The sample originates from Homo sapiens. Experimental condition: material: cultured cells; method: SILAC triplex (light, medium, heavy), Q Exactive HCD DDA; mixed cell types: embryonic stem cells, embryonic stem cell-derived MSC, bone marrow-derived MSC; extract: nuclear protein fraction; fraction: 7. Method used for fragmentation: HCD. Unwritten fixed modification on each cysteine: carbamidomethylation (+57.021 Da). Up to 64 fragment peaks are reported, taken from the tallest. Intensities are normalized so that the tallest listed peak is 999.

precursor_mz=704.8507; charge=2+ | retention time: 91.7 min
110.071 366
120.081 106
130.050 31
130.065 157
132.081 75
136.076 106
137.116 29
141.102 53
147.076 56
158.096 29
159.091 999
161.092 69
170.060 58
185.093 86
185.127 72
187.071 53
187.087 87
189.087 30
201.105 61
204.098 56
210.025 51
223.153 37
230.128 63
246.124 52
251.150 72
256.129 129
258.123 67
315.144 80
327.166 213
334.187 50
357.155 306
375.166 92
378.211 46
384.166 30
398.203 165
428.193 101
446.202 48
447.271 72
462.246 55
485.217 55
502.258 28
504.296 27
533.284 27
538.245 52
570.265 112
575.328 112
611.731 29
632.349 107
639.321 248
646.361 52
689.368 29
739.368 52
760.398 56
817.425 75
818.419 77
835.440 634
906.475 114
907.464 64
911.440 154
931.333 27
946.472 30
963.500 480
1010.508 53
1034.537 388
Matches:
1) TSWAGAPVHLGQGQ - high
Modified residues: none
Monoisotopic mass: 1407.6895 Da
Species: Homo sapiens
Precursor neutral mass: 1407.687 Da
Residues whose order the peaks leave open: T1-S2, P7-V8, L10-Q12
Peak assignments:
imm H	110.071
y1-NH3	130.050
y1	147.076
imm W	159.091
a2	161.092
y2-NH3	187.071
b2	189.087
y2	204.098
internal HL-CO	223.153
internal WA-CO	230.128
internal HL	251.150
internal WA	258.123
internal WAG	315.144
internal PVH	334.187
b3-H2O	357.155
b3	375.166
b4-H2O	428.193
b4	446.202
internal PVHL	447.271
b5-H2O	485.217
y5	502.258
internal PVHLGQ	632.349
y6	639.321
y8-NH3	818.419
y8	835.440
y9	906.475
y10-NH3	946.472
y10	963.500
y11	1034.537